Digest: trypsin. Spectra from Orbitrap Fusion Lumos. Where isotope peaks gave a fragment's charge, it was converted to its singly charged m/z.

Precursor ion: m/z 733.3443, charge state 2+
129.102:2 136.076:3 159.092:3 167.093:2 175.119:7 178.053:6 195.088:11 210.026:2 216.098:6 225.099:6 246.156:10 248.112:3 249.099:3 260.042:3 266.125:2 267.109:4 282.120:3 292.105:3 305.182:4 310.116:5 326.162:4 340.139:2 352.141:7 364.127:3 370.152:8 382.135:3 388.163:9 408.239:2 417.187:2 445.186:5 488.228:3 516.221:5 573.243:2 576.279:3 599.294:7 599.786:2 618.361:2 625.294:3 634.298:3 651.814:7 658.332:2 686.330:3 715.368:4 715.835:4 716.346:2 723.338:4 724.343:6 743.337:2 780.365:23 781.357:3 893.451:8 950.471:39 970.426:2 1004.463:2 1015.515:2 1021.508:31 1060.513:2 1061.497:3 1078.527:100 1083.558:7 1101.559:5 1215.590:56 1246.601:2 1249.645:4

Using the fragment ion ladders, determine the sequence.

With m/z 733.3443 and charge 2+, the precursor has a neutral mass of 1464.674 Da.

The y series is read from the C-terminus and starts from water plus a proton (19.018):
y1 175.119: +156.101 = R
y2 246.156: +71.037 = A
y? 576.279: +330.123 = an open gap
y? 723.338: +147.059 = F
y? 780.365: +57.027 = G
y? 893.451: +113.086 = L/I
y? 950.471: +57.020 = G
y? 1021.508: +71.037 = A
y? 1078.527: +57.019 = G
y? 1215.590: +137.063 = H
Subtracting the last y ion from MH+: 250.09 = a gap (could be S + Y, in either order)

b fragments, read from the N-terminus, starting with one proton (1.007):
b? 388.163: +387.156 = an open gap
b? 445.186: +57.023 = G
b? 516.221: +71.035 = A
b? 573.243: +57.022 = G
b? 686.330: +113.087 = L/I
b? 1004.463: +318.133 = an open gap

Between the cleavages of b 1004.463 and y 576.279, by the precursor mass: 114.05 = N
Between the cleavages of b 1004.463 and y 246.156, by the precursor mass: 216.07 = a gap (could be D + T, or E + S, in either order)

These singly charged ions give only part of the sequence: <250.09>HGAGLGFN<216.07>AR. Leu and Ile weigh the same, so both are written L.

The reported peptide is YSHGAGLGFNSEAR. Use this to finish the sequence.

250.09 Da is YS, whose residues add up to 250.095.
216.07 Da is SE, whose residues add up to 216.075.
Whole peptide: calculated 1464.675 Da, measured 1464.674.

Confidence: 99%
Marked peaks: 175.119 y1 +R | 246.156 y2 +A | 576.279 y5 +NSE | 723.338 y6 +F | 780.365 y7 +G | 893.451 y8 +L | 950.471 y9 +G | 1021.508 y10 +A | 1078.527 y11 +G | 1215.590 y12 +H | 651.814 y13++ +S | 388.163 b3 +YSH | 445.186 b4 +G | 516.221 b5 +A | 573.243 b6 +G | 686.330 b7 +L | 1004.463 b10 +GFN | 1060.513 y11-H2O | 1061.497 y11-NH3 | 599.294 y12-H2O++ | 599.786 y12-NH3++ | 370.152 b3-H2O | 417.187 a4 | 488.228 a5 | 658.332 a7 | 724.343 precursor-H2O++ | 167.093 internal HG-CO | 195.088 internal HG | 225.099 internal SH | 266.125 internal HGA | 282.120 internal SHG | 136.076 immonium Y